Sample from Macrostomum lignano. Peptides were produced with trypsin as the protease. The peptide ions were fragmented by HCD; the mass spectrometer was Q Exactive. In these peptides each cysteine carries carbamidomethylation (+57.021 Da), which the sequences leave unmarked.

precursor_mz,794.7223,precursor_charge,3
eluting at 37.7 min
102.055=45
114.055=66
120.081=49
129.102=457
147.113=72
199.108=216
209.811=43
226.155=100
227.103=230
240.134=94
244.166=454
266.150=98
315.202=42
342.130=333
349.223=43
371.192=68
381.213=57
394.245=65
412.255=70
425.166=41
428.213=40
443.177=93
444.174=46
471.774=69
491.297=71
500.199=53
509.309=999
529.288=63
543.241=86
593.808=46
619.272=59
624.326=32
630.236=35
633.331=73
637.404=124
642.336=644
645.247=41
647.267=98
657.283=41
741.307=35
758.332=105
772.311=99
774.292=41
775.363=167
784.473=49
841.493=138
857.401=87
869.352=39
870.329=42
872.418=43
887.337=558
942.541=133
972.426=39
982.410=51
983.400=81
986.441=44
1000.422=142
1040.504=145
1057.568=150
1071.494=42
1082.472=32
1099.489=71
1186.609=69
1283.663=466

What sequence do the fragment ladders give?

In neutral form, the 3+ precursor at m/z 794.7223 has a mass of 2381.145 Da.

For the y series, read from the C-terminus and start from water plus a proton (19.018):
y1 147.113: +128.095 = K
y2 244.166: +97.053 = P
y3 315.202: +71.036 = A
y4 412.255: +97.053 = P
y5 509.309: +97.054 = P
y6 637.404: +128.095 = K
y7 784.473: +147.069 = F
y8 841.493: +57.020 = G
y9 942.541: +101.048 = T
y10 1057.568: +115.027 = D
y11 1186.609: +129.041 = E
y12 1283.663: +97.054 = P
Between the last y ion and the whole peptide (MH+): 1098.49 = a gap, not read here

The b ions, taken from the N-terminus, build up from a proton (1.007):
b1 114.055: +113.048 = A with the terminal +42.01
b3 371.192: +257.137 = a gap consistent with E + K, or R + T
b4 428.213: +57.021 = G
b5 543.241: +115.028 = D
b6 657.283: +114.042 = N
b7 772.311: +115.028 = D
b8 887.337: +115.026 = D
b9 1000.422: +113.085 = L/I
b10 1099.489: +99.067 = V

Putting the steps together: (+42.01)-A(257.137 Da)GDNDDLVPEDTGFKPPAPK. This is not a full sequence. Leu and Ile weigh the same, so both are written L.

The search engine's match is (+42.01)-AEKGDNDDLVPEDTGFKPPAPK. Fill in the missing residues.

EK weighs 257.138, for the gap of 257.137.
The peptide's calculated mass is 2381.139 Da.

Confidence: 99%
Fragment matches:
ion	m/z
immonium E	102.055
b1	114.055
immonium F	120.081
y1-H2O	129.102
y1	147.113
internal PE-CO	199.108
y2-H2O	226.155
internal PE	227.103
y2	244.166
internal PPA	266.150
y3	315.202
internal PED	342.130
b3	371.192
y4-H2O	394.245
y4	412.255
b4	428.213
internal PEDT	443.177
b8++	444.174
y9++	471.774
internal PEDTG	500.199
y5	509.309
y10++	529.288
b5	543.241
y11++	593.808
y12-H2O++	633.331
y6	637.404
y12++	642.336
internal PEDTGF	647.267
b6	657.283
b7	772.311
y7	784.473
y8	841.493
b8	887.337
y9	942.541
a9	972.426
b9-H2O	982.410
b9-NH3	983.400
b9	1000.422
y10	1057.568
a10	1071.494
b10-NH3	1082.472
b10	1099.489
y11	1186.609
y12	1283.663